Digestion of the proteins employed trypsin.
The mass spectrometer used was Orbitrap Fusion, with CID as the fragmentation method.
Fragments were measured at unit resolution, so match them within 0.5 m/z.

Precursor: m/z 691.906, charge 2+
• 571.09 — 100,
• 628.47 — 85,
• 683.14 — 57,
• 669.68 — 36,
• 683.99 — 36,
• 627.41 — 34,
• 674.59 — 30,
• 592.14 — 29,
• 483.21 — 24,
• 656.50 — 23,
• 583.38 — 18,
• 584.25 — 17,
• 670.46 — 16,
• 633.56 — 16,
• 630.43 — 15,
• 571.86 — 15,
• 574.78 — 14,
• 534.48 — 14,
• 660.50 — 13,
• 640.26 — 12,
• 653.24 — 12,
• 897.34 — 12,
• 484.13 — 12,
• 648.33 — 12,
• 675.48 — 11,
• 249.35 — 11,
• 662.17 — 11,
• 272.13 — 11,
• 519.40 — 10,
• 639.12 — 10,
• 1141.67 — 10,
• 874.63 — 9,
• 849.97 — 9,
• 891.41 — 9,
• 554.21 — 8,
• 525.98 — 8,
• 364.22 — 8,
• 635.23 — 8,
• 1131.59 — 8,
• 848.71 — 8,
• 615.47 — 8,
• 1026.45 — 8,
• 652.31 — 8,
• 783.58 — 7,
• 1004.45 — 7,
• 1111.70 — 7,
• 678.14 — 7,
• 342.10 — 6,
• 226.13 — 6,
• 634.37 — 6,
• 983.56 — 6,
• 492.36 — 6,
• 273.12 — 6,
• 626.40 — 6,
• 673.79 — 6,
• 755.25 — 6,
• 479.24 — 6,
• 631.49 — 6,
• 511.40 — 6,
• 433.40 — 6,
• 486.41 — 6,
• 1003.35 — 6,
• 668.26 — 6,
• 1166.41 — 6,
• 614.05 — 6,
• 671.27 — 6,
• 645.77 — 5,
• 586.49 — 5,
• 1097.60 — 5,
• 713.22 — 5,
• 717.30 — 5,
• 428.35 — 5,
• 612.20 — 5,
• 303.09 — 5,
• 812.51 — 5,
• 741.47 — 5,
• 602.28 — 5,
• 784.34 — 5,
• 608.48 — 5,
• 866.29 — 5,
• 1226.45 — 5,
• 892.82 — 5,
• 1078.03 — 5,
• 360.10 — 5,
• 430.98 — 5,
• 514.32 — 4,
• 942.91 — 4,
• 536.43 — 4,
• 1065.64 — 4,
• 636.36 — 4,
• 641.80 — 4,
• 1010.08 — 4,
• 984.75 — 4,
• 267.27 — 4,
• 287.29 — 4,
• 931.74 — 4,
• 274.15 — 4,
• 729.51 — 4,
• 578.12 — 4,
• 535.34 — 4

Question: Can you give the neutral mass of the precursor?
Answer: Using (m/z − 1.00728) × 2, the mass is 1381.797 Da.

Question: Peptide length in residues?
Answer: A total of 12 residues.

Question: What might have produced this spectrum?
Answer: TVRENIVNGKPR
Assignment confidence: 0.99

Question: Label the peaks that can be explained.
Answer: 571.09 = y5, 683.14 = precursor-H2O²⁺, 653.24 = y6-NH3, 897.34 = y8, 272.13 = y2, 554.21 = y5-NH3, 1026.45 = y9, 983.56 = b9, 713.22 = b6, 812.51 = b7, 984.75 = b9 iso1

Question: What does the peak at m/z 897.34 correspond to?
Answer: The ion y8 accounts for m/z 897.34: the last 8 residues (NIVNGKPR), charge 1+.

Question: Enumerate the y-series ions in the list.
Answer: y2, y5, y8 and y9.